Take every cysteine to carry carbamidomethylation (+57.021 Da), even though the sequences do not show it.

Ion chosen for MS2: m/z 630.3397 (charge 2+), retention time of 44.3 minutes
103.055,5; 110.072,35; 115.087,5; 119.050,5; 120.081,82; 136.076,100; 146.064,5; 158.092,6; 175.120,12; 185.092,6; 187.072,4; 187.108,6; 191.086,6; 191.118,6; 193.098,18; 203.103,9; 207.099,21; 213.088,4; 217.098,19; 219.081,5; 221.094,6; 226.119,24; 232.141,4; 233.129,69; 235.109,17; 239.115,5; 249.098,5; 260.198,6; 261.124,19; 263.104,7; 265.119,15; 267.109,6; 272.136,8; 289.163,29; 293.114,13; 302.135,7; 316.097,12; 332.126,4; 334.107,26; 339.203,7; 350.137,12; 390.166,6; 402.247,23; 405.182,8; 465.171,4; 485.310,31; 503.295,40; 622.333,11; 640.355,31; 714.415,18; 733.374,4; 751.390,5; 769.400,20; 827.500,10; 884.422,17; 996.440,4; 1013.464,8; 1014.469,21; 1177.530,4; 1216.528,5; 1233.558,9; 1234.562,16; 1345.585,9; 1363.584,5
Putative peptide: MSDVLGTAPQIK (0.99)
Elemental formula: C54H94N14O18S; Intensity explained: 12%; Bond coverage: 6 of 11; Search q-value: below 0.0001; Neutral mass: 1258.665 Da
Explained peaks:
191.086 a2
219.081 b2
260.198 y2
316.097 b3-H2O
334.107 b3
485.310 y4
714.415 y7
827.500 y8
Probable co-eluting peptide: FDPYEGYEDEHTIGGR (3+), giving y1 175.120, y2 232.141, b2 263.104, y3 289.163, y4 402.247, y5 503.295, y6 640.355, y7 769.400, y8 884.422, y9 1013.464, y11 1233.558

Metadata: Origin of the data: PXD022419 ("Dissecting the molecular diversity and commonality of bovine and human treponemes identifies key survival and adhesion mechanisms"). The sample: material: cell pellet. Protease used: trypsin. The data come from Q Exactive.